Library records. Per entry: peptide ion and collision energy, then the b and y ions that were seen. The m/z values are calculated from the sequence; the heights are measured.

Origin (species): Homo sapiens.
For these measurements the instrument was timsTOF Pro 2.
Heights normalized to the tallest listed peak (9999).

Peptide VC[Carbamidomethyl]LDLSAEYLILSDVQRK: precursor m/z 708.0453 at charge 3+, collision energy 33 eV
373.190,9745 b(3);
423.246,4238 y(7) 2+;
488.217,7709 b(4);
530.341,4492 y(4);
732.400,8051 y(6);
761.417,6611 y(13) 2+;
817.959,8305 y(14) 2+;
845.484,9066 y(7);
875.473,6865 y(15) 2+;
888.413,932 b(8);
932.015,9999 y(16) 2+;
958.568,3051 y(8);
1012.030,4746 y(17) 2+;
1164.561,1780 b(10);
1234.715,6865 y(10)

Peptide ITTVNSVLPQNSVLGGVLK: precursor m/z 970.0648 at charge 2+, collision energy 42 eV
316.187,4782 b(3);
359.265,6088 y(3);
415.255,4521 b(4);
529.298,7563 b(5);
586.392,6782 y(6);
616.330,6347 b(6);
685.461,5219 y(7);
715.398,4609 b(7);
772.493,5737 y(8);
828.483,7304 b(8);
1111.647,5737 y(11);
1167.637,9999 b(11);
1224.731,2522 y(12);
1323.799,5654 y(13);
1410.832,3652 y(14);
1524.874,782 y(15)

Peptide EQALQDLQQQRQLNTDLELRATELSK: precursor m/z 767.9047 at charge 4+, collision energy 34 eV
258.108,8739 b(2);
329.146,9608 b(3);
570.288,5341 b(5);
688.375,9999 y(12) 2+;
801.938,9320 y(14) 2+;
926.458,7182 b(8)

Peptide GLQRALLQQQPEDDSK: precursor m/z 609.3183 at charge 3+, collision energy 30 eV
345.651,3859 y(6) 2+;
349.172,3105 y(3);
376.742,6303 b(7) 2+;
440.772,3506 b(8) 2+;
455.272,235 b(4);
464.199,2964 y(4);
473.709,2376 y(8) 2+;
504.801,2306 b(9) 2+;
526.310,2235 b(5);
537.739,3342 y(9) 2+;
568.830,2612 b(10) 2+;
593.241,2118 y(5);
594.281,2871 y(10) 2+;
639.394,4448 b(6);
686.341,2164 y(12) 2+;
690.294,9623 y(6);
739.392,2024 b(13) 2+;
752.478,9999 b(7);
764.392,1953 y(13) 2+;
818.353,2164 y(7);
828.421,2400 y(14) 2+;
880.536,3388 b(8);
946.411,2189 y(8);
1008.595,1294 b(9);
1074.470,1506 y(9);
1136.653,917 b(10);
1187.554,212 y(10)

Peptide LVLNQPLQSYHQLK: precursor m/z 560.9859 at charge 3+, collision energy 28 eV
213.160,7426 b(2);
525.314,8188 y(4);
678.357,6201 y(11) 2+;
711.380,7602 b(12) 2+;
734.899,9999 y(12) 2+;
784.433,6025 y(13) 2+;
1113.605,4970 y(9)

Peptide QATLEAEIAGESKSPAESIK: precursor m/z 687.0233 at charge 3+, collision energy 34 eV
200.103,3686 b(2);
301.151,6967 b(3);
347.229,5302 y(3);
430.248,5756 y(8) 2+;
473.764,7372 y(9) 2+;
476.271,2727 y(4);
566.796,4597 y(11) 2+;
602.314,6362 y(12) 2+;
614.314,3889 b(6);
644.361,4748 y(6);
658.856,7524 y(13) 2+;
664.838,9999 b(13) 2+;
723.378,5454 y(14) 2+;
731.393,4191 y(7);
756.881,7070 b(15) 2+;
758.896,4697 y(15) 2+;
823.418,6113 y(16) 2+;
856.441,4040 b(8);
859.488,3029 y(8);
879.960,4797 y(17) 2+;
930.483,5859 y(18) 2+;
946.520,3635 y(9);
966.002,3686 y(19) 2+;
1132.584,3889 y(11);
1203.622,1161 y(12)

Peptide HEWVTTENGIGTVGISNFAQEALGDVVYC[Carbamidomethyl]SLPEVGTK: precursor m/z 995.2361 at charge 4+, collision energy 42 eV
227.098,3266 b(3) 2+;
305.182,5268 y(3);
404.250,2467 y(4);
495.750,8935 y(9) 2+;
527.733,5932 b(9) 2+;
552.257,3000 b(4);
584.275,8666 b(10) 2+;
630.346,9999 y(6);
653.304,8066 b(5);
663.310,7402 b(12) 2+;
712.844,7065 b(13) 2+;
741.355,8866 b(14) 2+;
743.430,5131 y(7);
754.352,5331 b(6);
830.462,5400 y(8);
841.413,8998 b(16) 2+;
883.394,3933 b(7);
971.968,5864 b(18) 2+;
990.492,3667 y(9);
997.437,733 b(8);
1018.504,666 y(19) 2+;
1054.459,3132 b(9);
1153.556,800 y(10);
1167.543,3933 b(10);
1171.556,3601 b(22) 2+;
1192.576,6533 y(22) 2+;
1224.564,1267 b(11);
1228.098,666 b(23) 2+;
1252.624,3933 y(11);
1256.609,4599 b(24) 2+;
1277.628,2866 y(24) 2+;
1406.197,6201 y(27) 2+;
1466.720,4599 y(13);
1481.702,2734 b(14);
1523.741,867 y(14)

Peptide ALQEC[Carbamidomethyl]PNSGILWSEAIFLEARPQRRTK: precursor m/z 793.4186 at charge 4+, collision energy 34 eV
313.187,4585 b(3);
442.230,5634 b(4);
471.291,4807 y(7) 2+;
602.260,9999 b(5);
627.873,8066 y(10) 2+;
701.407,7402 y(11) 2+;
793.468,2375 y(13) 2+;
900.388,3701 b(8);
901.505,6132 y(15) 2+;
994.545,6572 y(16) 2+;
1051.087,5634 y(17) 2+;
1070.494,2209 b(10);
1107.629,4751 y(18) 2+;
1136.140,3481 y(19) 2+;
1236.677,6464 y(21) 2+;
1285.203,2320 y(22) 2+